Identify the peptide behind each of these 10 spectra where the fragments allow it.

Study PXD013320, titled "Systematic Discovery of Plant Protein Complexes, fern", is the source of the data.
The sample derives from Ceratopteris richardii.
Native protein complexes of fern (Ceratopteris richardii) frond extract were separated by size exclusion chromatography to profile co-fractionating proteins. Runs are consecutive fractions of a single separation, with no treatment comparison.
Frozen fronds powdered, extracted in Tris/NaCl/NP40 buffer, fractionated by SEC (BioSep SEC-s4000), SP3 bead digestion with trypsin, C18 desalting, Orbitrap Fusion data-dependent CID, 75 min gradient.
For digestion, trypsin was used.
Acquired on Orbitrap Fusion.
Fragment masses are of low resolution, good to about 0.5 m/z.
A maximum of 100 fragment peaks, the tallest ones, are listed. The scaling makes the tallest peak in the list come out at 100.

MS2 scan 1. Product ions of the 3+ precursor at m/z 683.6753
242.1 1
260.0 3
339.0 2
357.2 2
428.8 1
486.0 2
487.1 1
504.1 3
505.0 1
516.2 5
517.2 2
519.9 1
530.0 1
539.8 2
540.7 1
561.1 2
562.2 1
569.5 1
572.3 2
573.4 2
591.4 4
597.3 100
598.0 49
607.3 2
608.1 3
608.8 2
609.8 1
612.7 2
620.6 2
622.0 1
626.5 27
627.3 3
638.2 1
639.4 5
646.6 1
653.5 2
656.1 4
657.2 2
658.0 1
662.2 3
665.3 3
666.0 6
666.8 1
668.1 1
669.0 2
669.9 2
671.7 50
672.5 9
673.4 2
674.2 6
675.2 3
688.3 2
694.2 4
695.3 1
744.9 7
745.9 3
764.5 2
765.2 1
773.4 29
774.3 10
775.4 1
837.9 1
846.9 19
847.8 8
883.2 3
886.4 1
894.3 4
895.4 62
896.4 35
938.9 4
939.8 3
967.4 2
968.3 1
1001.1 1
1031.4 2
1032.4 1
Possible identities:
1. N[Deamidated]GSPFGIC[Carbamidomethyl]AIHSLSSYPLK (95%)
Modifications: deamidation on N1 and carbamidomethylation on C8
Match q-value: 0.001
Protein match: Uncharacterized protein (KP509_04G100700, A0A8T2V292)
Annotation: y6 = 694.2, y8 = 894.3, y9 = 1031.4, y11 2+ = 608.1, y13 2+ = 744.9, y14 2+ = 773.4, y16 3+ = 597.3, y17 2+ = 938.9, y17 3+ = 626.5, y18 2+ = 967.4, b5 = 504.1, b7 = 674.2, b5-H2O = 486.0, b16 2+ or y15 2+ = 846.9, y16 2+ or b17 2+ = 895.4, b5 iso1 = 505.0, b7 iso1 = 675.2, y6 iso1 = 695.3, y9 iso1 = 1032.4

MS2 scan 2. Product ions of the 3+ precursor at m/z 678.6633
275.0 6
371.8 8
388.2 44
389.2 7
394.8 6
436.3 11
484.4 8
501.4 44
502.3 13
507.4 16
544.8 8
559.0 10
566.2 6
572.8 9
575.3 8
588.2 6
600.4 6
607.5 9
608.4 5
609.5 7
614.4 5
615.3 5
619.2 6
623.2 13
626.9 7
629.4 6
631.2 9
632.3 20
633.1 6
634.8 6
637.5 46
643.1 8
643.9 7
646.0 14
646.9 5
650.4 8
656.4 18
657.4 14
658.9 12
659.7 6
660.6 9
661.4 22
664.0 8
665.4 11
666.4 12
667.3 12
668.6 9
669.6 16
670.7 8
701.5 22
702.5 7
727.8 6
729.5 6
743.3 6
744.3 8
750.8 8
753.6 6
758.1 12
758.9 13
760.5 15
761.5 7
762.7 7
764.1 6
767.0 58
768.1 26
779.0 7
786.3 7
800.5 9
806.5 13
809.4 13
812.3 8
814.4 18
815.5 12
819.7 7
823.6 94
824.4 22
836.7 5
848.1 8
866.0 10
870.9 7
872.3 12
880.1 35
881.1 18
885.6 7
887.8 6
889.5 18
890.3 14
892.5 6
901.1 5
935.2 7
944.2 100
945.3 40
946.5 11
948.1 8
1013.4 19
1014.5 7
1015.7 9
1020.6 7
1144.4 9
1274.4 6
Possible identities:
1. LHEDLFEEMEQMLLQK isolated at M+1 (99%)
Modifications: none
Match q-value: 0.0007
Protein match: FAD-binding PCMH-type domain-containing protein (KP509_31G007000, A0A8T2QVE2)
Annotation: y3 = 388.2, y4 = 501.4, y5 = 632.3, y6 = 760.5, y7 = 889.5, y8 = 1020.6, y9 2+ = 575.3, b8 = 1013.4, b8 2+ = 507.4, b9 = 1144.4, b9 2+ = 572.8, b10 2+ = 637.5, b11 2+ = 701.5, b12 2+ = 767.0, b13 2+ = 823.6, b14 2+ = 880.1, b15 2+ = 944.2, y5-H2O = 614.4, y5-NH3 = 615.3, b13-H2O 2+ = 814.4, b14-H2O 2+ = 870.9, y3 iso1 = 389.2, y4 iso1 = 502.3, y6 iso1 = 761.5, b8 iso1 = 1014.5

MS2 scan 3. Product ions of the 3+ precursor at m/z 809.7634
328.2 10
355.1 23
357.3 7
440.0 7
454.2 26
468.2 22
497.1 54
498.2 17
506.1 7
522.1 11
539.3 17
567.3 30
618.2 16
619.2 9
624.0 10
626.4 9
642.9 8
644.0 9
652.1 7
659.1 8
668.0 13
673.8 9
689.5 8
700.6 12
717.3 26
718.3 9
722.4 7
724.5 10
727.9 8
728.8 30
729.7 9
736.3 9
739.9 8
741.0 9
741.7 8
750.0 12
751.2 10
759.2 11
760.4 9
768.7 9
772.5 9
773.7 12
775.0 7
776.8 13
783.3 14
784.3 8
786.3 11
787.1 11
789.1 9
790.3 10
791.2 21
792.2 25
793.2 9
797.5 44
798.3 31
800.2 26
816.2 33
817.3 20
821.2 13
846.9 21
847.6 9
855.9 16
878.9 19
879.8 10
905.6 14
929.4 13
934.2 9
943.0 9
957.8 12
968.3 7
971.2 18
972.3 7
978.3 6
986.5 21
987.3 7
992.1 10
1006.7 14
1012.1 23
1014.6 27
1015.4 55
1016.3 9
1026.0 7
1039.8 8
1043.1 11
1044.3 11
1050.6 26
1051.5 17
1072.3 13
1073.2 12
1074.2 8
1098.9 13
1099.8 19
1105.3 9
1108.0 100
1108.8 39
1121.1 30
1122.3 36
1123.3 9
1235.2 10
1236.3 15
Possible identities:
1. VLDAGSQN[Deamidated]GKPSGTANIVVLQTEK (95%)
Modifications: deamidation on N8
Protein match: AB hydrolase-1 domain-containing protein (KP509_25G039400, A0A8T2RPL1)
Annotation: y5 = 618.2, y6 = 717.3, y7 = 816.2, y8 = 929.4, y17 2+ = 878.9, y18 2+ = 943.0, y19 2+ = 986.5, y20 2+ = 1015.4, y22 2+ = 1108.0, b3 = 328.2, b8 = 786.3, b16 2+ = 750.0, b18 2+ = 855.9, b19 2+ = 905.6, b21 2+ = 1026.0, b17-H2O 2+ = 797.5, y21 2+ or b11-H2O = 1050.6, y5 iso1 = 619.2, y6 iso1 = 718.3, y7 iso1 = 817.3

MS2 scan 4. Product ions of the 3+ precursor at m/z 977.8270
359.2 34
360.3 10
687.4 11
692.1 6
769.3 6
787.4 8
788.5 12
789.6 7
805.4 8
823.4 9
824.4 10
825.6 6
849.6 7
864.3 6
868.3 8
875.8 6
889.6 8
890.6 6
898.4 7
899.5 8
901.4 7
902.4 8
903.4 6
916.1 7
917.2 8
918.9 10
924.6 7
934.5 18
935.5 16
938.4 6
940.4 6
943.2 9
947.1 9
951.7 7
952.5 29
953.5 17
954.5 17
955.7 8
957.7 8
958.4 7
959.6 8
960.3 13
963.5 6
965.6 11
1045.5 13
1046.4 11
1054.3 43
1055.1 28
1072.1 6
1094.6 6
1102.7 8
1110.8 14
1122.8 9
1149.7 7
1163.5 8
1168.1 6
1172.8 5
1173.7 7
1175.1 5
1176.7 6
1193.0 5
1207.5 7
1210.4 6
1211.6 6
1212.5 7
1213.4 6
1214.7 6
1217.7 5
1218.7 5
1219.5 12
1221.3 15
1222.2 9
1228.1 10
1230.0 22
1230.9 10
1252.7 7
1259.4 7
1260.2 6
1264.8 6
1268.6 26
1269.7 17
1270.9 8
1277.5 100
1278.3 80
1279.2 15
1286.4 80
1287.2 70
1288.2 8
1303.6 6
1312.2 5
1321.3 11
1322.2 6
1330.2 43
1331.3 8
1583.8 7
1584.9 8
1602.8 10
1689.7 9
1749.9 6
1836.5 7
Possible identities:
1. TTTATSFIFPTTGTGAWESALTNTLSPR isolated at M+2 (90%)
Modifications: none
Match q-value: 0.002
Protein match: alanine--glyoxylate transaminase (KP509_12G065300, A0A8T2TPJ6)
Annotation: y3 = 359.2, y6 = 687.4, y7 = 788.5, y8 = 901.4, y20 2+ = 1054.3, y21 2+ = 1110.8, y23 2+ = 1228.1, b8 = 823.4, b24 2+ = 1230.0, b25 2+ = 1286.4, b8-H2O = 805.4, b9-H2O = 952.5, y3 iso1 = 360.3, y7 iso1 = 789.6, b9-H2O iso1 = 953.5

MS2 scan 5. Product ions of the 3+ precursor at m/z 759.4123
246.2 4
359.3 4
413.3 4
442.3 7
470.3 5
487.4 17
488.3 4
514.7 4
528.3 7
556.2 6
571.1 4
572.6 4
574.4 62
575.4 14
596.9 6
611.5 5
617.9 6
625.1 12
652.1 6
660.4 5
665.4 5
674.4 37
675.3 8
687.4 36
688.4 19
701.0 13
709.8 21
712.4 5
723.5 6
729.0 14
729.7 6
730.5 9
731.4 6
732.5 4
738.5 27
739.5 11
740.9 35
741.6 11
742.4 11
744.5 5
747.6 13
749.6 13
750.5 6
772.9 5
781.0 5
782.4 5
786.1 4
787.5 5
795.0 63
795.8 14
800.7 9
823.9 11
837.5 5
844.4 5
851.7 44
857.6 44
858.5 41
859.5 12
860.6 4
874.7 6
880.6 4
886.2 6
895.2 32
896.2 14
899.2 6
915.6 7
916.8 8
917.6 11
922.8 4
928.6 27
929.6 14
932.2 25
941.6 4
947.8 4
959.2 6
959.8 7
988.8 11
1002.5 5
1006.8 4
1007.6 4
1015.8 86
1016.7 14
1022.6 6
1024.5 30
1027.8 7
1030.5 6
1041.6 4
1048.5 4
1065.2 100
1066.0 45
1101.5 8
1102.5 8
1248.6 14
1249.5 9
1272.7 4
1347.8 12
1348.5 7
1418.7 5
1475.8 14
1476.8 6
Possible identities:
1. VEAIDTTGAGDAFVAGILSQLVK isolated at M+1 (99%)
Modifications: none
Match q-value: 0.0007
Protein match: fructokinase (KP509_12G042500, A0A8T2TL62)
Annotation: y2 = 246.2, y3 = 359.3, y4 = 487.4, y5 = 574.4, y6 = 687.4, y7 = 800.7, y8 = 857.6, y9 = 928.6, y10 = 1027.8, y17 2+ = 823.9, y18 2+ = 874.7, y19 2+ = 932.2, y20 2+ = 988.8, y21 2+ = 1024.5, b4 = 413.3, b5 = 528.3, b7 = 730.5, b8 = 787.5, b10 = 915.6, b11 = 1030.5, b12 = 1101.5, b13 = 1248.6, b13 2+ = 625.1, b14 = 1347.8, b14 2+ = 674.4, b15 = 1418.7, b16 = 1475.8, b16 2+ = 738.5, b17 2+ = 795.0, b18 2+ = 851.7, b19 2+ = 895.2, b20 2+ = 959.2, b21 2+ = 1015.8, b22 2+ = 1065.2, y4-NH3 = 470.3, b7-H2O = 712.4, b15 2+ or y14 2+ = 709.8, y4 iso1 = 488.3, y5 iso1 = 575.4, y6 iso1 = 688.4, b7 iso1 = 731.4, y9 iso1 = 929.6, b13 iso1 = 1249.5, b16 iso1 = 1476.8

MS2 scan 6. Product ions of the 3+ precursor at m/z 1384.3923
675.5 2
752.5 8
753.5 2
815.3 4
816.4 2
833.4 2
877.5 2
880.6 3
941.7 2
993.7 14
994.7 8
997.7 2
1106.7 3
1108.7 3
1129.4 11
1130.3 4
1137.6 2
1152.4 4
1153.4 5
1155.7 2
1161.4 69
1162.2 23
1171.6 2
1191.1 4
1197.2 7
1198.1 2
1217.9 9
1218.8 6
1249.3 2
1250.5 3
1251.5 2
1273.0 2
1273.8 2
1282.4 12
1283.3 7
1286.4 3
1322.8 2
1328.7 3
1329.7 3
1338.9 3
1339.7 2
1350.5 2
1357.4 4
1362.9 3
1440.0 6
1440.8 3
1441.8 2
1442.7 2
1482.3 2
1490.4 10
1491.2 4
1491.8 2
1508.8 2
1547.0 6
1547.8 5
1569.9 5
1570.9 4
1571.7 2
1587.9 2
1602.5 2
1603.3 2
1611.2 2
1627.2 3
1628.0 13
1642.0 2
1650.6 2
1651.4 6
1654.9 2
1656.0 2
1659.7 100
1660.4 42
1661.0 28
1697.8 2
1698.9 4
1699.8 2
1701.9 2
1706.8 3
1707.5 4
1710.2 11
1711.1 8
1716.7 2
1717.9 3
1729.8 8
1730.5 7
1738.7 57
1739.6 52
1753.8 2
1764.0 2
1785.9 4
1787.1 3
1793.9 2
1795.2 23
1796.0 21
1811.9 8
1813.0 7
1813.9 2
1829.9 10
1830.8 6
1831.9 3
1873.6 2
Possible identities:
1. FEEGVIGTPQLTDSIEIPENVQVM[Oxidation]GQTLDLKPLQGPLK isolated at M+1 (85%)
2. anything else (15%)
Modifications: oxidation on M24
Protein match: Plastid lipid-associated protein/fibrillin conserved domain-containing protein (KP509_12G091200, A0A8T2TQV8)
Annotation: y7 = 752.5, y8 = 880.6, y9 = 993.7, y10 = 1108.7, y12 = 1322.8, y21 2+ = 1161.4, y22 2+ = 1217.9, y23 2+ = 1282.4, y24 2+ = 1338.9, y26 2+ = 1440.0, y27 2+ = 1490.4, y28 2+ = 1547.0, y30 2+ = 1659.7, y31 2+ = 1710.2, y32 2+ = 1738.7, y33 2+ = 1795.2, b6 = 675.5, b8 = 833.4, b17 = 1829.9, b8-H2O = 815.3, b15-H2O = 1569.9, b16-H2O = 1698.9, b17-H2O = 1811.9, y32-H2O 2+ or y32-NH3 2+ = 1729.8, y7 iso1 = 753.5, b8-H2O iso1 = 816.4, y9 iso1 = 994.7, b16-H2O iso1 = 1699.8, b17 iso1 = 1830.8

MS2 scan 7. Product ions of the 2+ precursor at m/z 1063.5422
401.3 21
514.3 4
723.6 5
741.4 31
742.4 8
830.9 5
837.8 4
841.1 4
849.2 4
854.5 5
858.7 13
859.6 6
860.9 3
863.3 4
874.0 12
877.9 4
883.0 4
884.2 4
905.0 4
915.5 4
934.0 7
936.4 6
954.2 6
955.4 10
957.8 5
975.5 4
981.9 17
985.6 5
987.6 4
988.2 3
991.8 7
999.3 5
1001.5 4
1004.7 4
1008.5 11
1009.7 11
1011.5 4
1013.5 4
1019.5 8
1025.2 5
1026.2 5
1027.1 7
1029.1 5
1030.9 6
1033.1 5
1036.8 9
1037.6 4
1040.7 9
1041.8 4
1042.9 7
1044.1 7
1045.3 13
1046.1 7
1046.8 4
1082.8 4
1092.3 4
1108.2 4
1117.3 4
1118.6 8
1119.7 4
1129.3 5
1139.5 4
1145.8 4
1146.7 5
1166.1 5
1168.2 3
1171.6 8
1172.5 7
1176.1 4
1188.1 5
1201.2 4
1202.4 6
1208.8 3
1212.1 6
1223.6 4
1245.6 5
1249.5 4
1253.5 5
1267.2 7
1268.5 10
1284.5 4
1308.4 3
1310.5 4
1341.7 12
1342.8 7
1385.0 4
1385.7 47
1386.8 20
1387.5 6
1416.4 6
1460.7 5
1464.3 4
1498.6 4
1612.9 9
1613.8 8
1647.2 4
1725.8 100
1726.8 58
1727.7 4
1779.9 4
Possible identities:
1. HFQTNIPGIYGIGDVIPGPM (80%)
2. anything else (20%)
Annotation: y4 = 401.3, y10 = 955.4, y11 = 1118.6, y14 = 1385.7, b6 = 741.4, b9 = 1008.5, b10 = 1171.6, b12 = 1341.7, b16 = 1725.8, y16 or b15 = 1612.9, b6 iso1 = 742.4, y11 iso1 = 1119.7, b10 iso1 = 1172.5, b12 iso1 = 1342.8, y14 iso1 = 1386.8, b16 iso1 = 1726.8

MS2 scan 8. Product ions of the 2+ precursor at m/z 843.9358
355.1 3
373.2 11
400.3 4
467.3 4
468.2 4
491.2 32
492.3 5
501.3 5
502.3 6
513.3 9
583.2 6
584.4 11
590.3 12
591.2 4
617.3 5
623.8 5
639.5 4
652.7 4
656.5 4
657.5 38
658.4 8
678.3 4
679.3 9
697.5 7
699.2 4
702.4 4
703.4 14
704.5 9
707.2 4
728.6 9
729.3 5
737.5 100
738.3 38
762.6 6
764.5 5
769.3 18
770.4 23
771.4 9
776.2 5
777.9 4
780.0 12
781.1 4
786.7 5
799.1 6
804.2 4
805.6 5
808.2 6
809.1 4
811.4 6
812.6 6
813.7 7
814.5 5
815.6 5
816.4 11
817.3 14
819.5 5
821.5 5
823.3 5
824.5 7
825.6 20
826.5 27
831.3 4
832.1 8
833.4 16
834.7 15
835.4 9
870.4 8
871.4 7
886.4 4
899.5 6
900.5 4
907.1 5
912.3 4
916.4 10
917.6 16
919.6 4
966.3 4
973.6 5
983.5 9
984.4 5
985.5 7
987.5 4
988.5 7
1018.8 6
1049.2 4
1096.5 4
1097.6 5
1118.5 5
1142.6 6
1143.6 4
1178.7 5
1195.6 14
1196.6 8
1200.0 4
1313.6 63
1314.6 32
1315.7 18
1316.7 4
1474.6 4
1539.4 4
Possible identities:
1. LVC[Carbamidomethyl]PGGDNGLLVSTQR isolated at M+1 (98%)
Modifications: carbamidomethylation on C3
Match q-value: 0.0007
Protein match: FAD-binding PCMH-type domain-containing protein (KP509_31G007000, A0A8T2QVE2)
Annotation: y4 = 491.2, y5 = 590.3, y6 = 703.4, y7 = 816.4, y9 = 987.5, y13 = 1313.6, y13 2+ = 657.5, y14 2+ = 737.5, b3 = 373.2, b6 = 584.4, b9 = 870.4, b10 = 983.5, b11 = 1096.5, b12 = 1195.6, y11-NH3 = 1142.6, b3-H2O = 355.1, b10-NH3 = 966.3, p-H2O 2+ = 834.7, y4 iso1 = 492.3, y5 iso1 = 591.2, b10 iso1 = 984.4, y11-NH3 iso1 = 1143.6, b12 iso1 = 1196.6, y13 iso1 = 1314.6

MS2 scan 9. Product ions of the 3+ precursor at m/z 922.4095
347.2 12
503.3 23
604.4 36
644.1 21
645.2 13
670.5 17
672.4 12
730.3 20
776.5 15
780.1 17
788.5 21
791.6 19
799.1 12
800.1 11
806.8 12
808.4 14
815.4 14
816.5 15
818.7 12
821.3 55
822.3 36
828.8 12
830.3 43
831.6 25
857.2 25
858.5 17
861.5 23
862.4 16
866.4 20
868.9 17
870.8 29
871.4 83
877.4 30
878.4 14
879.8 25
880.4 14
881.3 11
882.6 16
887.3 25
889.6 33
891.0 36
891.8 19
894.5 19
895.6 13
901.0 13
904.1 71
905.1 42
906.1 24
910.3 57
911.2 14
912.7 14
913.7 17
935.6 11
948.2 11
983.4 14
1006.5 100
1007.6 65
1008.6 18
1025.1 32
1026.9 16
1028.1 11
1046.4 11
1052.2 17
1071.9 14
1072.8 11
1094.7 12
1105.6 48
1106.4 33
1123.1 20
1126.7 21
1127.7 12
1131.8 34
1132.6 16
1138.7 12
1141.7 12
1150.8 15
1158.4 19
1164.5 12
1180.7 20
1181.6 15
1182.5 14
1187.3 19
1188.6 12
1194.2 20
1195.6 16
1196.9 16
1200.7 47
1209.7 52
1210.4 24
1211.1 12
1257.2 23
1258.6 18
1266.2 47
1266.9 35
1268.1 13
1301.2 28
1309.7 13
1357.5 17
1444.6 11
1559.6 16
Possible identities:
1. YTEAGM[Oxidation]SDHDAYSNTVEC[Carbamidomethyl]ITGVISK isolated at M+1 (99%)
Modifications: oxidation on M6 and carbamidomethylation on C18
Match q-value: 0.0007
Protein match: Ketol-acid reductoisomerase, chloroplastic (KP509_24G016100, A0A8T2RVR6)
Annotation: y3 = 347.2, y5 = 503.3, y6 = 604.4, y8 = 877.4, y9 = 1006.5, y10 = 1105.6, y15 2+ = 821.3, b8 = 871.4, b12 = 1357.5, b13 = 1444.6, b14 2+ = 780.1, b15 2+ = 830.3, b16 2+ = 879.8, b20 2+ = 1131.8, b22 2+ = 1209.7, b23 2+ = 1266.2, b24 2+ = 1309.7, b22-H2O 2+ = 1200.7, b12-H2O 2+ or y18 3+ = 670.5, y21 2+ or b21-H2O 2+ = 1150.8, y8 iso1 = 878.4, y9 iso1 = 1007.6, y10 iso1 = 1106.4

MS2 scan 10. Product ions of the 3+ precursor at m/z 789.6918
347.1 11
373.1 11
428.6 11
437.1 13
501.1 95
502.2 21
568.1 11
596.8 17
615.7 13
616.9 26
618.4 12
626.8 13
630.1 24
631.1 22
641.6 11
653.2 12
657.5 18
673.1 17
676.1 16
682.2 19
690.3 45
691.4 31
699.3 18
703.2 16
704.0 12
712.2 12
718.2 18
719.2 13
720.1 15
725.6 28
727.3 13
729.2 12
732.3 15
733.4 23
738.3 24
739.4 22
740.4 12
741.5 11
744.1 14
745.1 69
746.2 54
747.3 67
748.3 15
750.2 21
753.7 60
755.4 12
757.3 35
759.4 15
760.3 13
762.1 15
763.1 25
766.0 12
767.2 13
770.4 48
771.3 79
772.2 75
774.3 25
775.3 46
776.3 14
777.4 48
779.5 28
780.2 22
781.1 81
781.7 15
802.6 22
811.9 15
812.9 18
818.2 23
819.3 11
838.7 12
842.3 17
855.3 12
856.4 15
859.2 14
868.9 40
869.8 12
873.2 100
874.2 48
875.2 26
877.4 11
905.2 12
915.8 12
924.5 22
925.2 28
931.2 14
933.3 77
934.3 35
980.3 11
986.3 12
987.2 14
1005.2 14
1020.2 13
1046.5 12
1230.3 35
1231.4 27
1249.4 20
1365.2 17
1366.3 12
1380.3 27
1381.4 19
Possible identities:
1. KEN[Deamidated]GFLQSNDDMIQDEPQTR isolated at M+1 (75%)
2. anything else (25%)
Annotation: y4 = 501.1, y5 = 630.1, y6 = 745.1, y7 = 873.2, y8 = 986.3, y13 2+ = 775.3, y14 2+ = 838.7, b6 = 690.3, b7 = 818.2, b8 = 905.2, b11 = 1249.4, b12 = 1380.3, b13 2+ = 747.3, b15 2+ = 868.9, b16 2+ = 933.3, y7-H2O = 855.3, b6-NH3 = 673.1, b3 or y6 2+ = 373.1, y4 iso1 = 502.2, b7 iso1 = 819.3, y7 iso1 = 874.2, b12 iso1 = 1381.4